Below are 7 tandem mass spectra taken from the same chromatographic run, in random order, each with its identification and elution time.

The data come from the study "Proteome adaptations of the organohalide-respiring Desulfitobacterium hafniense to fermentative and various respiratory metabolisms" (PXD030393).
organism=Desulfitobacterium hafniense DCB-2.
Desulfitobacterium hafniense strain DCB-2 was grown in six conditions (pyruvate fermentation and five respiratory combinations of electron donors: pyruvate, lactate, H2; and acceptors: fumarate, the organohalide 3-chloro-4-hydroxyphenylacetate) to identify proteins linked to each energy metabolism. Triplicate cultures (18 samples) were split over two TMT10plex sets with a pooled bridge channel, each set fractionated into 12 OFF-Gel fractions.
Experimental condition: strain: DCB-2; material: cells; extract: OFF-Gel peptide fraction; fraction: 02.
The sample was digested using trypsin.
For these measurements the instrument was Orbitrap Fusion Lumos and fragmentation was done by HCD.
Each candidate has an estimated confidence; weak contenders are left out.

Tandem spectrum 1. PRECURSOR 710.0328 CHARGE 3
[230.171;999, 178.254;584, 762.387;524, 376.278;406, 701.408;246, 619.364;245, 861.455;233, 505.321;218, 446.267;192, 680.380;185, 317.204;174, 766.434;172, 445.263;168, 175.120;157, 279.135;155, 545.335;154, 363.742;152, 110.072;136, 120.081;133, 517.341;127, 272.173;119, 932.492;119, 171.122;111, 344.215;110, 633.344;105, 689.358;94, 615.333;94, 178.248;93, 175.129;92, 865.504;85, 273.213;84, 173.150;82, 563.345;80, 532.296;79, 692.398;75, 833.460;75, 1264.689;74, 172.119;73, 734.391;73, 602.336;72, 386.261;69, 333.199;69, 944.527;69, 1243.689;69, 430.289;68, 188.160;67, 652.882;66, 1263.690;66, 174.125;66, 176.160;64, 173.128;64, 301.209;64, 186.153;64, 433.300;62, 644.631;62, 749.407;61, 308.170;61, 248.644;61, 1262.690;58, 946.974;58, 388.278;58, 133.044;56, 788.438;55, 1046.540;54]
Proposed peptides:
- (+229.16)-SNTTQ(+0.98)VANGC(+57.02)VFNEK(+229.16) - 99%
Ions assigned:
Imm-F	120.081
Imm-C(cam)	133.044
cleaved tag	230.171
b1	317.204
y1	376.278
y2	505.321
b3	532.296
y3-NH3	602.336
b4-H2O	615.333
y3	619.364
b4	633.344
a5	734.391
y4-NH3	749.407
b5	762.387
y4	766.434
a6	833.460
b6	861.455
y5	865.504
b7	932.492
b8	1046.540
Elution time: 74.8 minutes

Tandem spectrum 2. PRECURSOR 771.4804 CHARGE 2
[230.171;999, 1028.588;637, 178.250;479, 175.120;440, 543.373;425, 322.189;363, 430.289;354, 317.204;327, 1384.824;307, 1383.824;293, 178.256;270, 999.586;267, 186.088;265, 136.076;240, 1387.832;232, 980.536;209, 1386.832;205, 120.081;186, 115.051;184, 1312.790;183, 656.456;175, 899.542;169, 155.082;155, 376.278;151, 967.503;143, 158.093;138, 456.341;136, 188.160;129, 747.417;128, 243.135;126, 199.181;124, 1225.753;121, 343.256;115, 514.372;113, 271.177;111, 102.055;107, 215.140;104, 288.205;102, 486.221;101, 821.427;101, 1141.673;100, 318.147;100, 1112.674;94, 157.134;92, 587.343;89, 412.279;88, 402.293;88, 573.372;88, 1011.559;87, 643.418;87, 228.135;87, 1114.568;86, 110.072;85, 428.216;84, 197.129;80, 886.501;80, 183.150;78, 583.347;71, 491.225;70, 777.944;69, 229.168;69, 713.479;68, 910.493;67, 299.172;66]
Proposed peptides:
- (+229.16)-SLLLNEEIILR - 99%
Ions assigned:
Imm-E	102.055
y1-NH3	158.093
y1	175.120
cleaved tag	230.171
y2-NH3	271.177
y2	288.205
b1	317.204
a2	402.293
b2-H2O	412.279
b2	430.289
internal-LNEE	486.221
y4	514.372
b3	543.373
y5	643.418
b4	656.456
y7	886.501
b6	899.542
y8	999.586
b7-NH3	1011.559
b7	1028.588
y9	1112.674
b8	1141.673
y10	1225.753
Elution time: 108.3 minutes

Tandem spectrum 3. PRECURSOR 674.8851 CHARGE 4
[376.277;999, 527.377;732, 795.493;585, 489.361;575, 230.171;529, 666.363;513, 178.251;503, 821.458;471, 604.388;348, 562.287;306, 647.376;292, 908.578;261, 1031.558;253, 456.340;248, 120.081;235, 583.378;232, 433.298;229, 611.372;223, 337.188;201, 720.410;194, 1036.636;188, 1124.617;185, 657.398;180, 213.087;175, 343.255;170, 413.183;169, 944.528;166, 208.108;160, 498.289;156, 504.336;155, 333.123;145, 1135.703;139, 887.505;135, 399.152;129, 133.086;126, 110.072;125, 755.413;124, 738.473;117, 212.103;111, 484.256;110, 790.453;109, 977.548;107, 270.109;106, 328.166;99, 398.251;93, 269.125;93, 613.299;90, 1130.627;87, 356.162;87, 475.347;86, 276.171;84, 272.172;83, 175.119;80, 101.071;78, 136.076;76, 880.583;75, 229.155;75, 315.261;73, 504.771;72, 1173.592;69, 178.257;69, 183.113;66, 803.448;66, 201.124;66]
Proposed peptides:
- (+229.16)-ILAPNGLQVGQM(+15.99)VVSGPDADIK(+229.16) - 99%
Ions assigned:
Imm-Q	101.071
internal-PN	212.103
internal-PD	213.087
cleaved tag	230.171
internal-PNG	269.125
internal-GPD	270.109
a1	315.261
internal-GQM(+15.99)	333.123
b1	343.255
y1	376.277
internal-PDAD	399.152
b2	456.340
y2	489.361
b3	527.377
y3	604.388
b5	738.473
y5	790.453
b6	795.493
a7	880.583
y6	887.505
b7	908.578
y7	944.528
y8	1031.558
b8	1036.636
y9	1130.627
b9	1135.703
Elution time: 103.9 minutes

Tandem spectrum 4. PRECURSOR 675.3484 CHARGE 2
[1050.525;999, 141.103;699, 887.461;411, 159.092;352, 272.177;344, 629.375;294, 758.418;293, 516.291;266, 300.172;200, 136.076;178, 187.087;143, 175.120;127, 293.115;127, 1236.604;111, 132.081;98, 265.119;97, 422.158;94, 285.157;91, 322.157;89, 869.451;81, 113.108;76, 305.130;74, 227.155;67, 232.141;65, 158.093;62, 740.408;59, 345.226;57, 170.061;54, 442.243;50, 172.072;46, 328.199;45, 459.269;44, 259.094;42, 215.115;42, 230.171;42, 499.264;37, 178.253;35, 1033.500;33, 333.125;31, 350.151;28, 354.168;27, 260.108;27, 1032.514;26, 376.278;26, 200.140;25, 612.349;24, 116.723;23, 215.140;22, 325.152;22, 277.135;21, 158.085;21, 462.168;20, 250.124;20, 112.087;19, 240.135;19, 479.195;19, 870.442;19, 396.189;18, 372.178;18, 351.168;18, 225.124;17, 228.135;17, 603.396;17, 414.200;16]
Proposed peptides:
- IWYEELGNLGR - 99%
Ions assigned:
Imm-R-NH3	112.087
Imm-Y	136.076
y1-NH3	158.093
Imm-W	159.092
internal-GN	172.072
y1	175.120
internal-NL-CO	200.140
y2-NH3	215.115
internal-NL	228.135
y2	232.141
internal-EE	259.094
internal-YE-CO	265.119
a2	272.177
internal-LGN	285.157
internal-YE	293.115
b2	300.172
internal-WY-CO	322.157
y3-NH3	328.199
y3	345.226
internal-WY	350.151
internal-EEL-H2O	354.168
internal-EEL	372.178
internal-ELGN	414.200
internal-YEE	422.158
y4-NH3	442.243
y4	459.269
internal-WYE	479.195
y5-NH3	499.264
y5	516.291
y6-NH3	612.349
y6	629.375
y7-H2O	740.408
y7	758.418
y8-H2O	869.451
y8-NH3	870.442
y8	887.461
y9-H2O	1032.514
y9-NH3	1033.500
y9	1050.525
y10	1236.604
Elution time: 94.1 minutes

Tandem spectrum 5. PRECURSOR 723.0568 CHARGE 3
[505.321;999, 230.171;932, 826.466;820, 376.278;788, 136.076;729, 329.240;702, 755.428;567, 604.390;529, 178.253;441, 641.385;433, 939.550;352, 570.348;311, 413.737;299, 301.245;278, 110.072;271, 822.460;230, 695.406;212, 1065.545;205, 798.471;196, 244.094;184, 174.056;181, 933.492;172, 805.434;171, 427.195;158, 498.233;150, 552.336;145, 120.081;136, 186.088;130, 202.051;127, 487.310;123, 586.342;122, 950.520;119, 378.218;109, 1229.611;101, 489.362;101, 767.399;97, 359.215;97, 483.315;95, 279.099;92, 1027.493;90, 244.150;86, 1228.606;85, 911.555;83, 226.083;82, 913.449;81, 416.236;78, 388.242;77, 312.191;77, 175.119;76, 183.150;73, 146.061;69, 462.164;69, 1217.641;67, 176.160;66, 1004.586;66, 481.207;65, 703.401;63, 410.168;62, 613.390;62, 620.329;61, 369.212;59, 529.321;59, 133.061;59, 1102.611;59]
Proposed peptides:
- (+229.16)-VPGSANALYDQW(+31.99)VEK(+229.16) - 90%
Ions assigned:
Imm-Y	136.076
internal-AN	186.088
cleaved tag	230.171
internal-DQ	244.094
internal-YD	279.099
a1	301.245
b1	329.240
y1	376.278
internal-PGSAN	427.195
internal-DQW(+31.99)	462.164
b3	483.315
y2-H2O	487.310
internal-PGSANA	498.233
y2	505.321
b4-H2O	552.336
b4	570.348
y3	604.390
a5	613.390
b5	641.385
b6	755.428
a7	798.471
y4-NH3	805.434
y4	822.460
b7	826.466
a8	911.555
y5-NH3	933.492
b8	939.550
y5	950.520
y6	1065.545
b9	1102.611
b10	1217.641
y7	1228.606
y7 M+1	1229.611
Elution time: 95.1 minutes

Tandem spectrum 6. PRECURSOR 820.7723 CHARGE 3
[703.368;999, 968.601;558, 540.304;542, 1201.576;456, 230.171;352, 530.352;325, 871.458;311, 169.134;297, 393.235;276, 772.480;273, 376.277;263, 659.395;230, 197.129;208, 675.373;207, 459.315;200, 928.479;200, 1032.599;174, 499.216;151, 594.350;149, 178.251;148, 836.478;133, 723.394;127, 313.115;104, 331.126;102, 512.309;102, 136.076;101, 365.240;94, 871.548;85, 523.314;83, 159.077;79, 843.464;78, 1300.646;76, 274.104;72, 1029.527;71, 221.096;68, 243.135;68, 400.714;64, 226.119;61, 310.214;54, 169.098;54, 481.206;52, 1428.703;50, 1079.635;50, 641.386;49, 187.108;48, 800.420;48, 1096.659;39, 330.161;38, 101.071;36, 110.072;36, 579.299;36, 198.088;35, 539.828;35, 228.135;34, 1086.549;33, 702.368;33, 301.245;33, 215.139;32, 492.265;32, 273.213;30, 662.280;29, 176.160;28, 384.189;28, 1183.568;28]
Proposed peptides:
- (+229.16)-YFYPAGTGDVQPVLEAM(+15.99)K(+229.16) - 99%
Ions assigned:
Imm-Q	101.071
Imm-Y	136.076
internal-GT	159.077
internal-PA	169.098
internal-PV-CO	169.134
internal-PV	197.129
internal-LE-CO	215.139
internal-QP	226.119
internal-VQ	228.135
cleaved tag	230.171
internal-LE	243.135
internal-TGD	274.104
internal-PVL	310.214
internal-GTGD	331.126
a1	365.240
y1	376.277
internal-PAGTG	384.189
b1	393.235
y2-CH4SO	459.315
internal-PAGTGD	499.216
a2	512.309
y2	523.314
y3-CH4SO	530.352
b2	540.304
y3	594.350
y4-CH4SO	659.395
a3	675.373
b3	703.368
y4	723.394
y5-CH4SO	772.480
b4	800.420
y5	836.478
a5	843.464
b5	871.458
y6-CH4SO	871.548
b6	928.479
y7-CH4SO	968.601
b7	1029.527
y7	1032.599
b8	1086.549
y8-CH4SO	1096.659
b9-H2O	1183.568
b9	1201.576
b10	1300.646
b11	1428.703
Elution time: 100.4 minutes

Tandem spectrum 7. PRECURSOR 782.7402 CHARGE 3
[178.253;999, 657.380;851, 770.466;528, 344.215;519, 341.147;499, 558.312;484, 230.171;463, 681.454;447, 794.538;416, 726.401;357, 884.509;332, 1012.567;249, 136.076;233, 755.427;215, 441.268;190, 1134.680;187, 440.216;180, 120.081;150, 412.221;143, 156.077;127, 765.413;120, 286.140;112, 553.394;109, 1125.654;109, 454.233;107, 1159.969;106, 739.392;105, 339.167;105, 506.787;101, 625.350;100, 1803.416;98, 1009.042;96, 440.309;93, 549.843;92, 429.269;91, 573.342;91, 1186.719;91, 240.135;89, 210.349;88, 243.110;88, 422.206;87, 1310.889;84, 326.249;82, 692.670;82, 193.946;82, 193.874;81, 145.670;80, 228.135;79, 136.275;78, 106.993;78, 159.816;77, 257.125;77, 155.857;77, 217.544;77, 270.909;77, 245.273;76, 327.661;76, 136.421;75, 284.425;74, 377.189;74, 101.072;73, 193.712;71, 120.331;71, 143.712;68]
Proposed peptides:
- (+229.16)-QAEVINQLVEGLYQQM(+15.99)TH - 99%
Ions assigned:
Imm-Q	101.072
Imm-Y	136.076
y1	156.077
cleaved tag	230.171
y2	257.125
internal-VEG	286.140
b2	429.269
b3	558.312
b4	657.380
b5	770.466
b6	884.509
b7	1012.567
b8	1125.654
Elution time: 115.3 minutes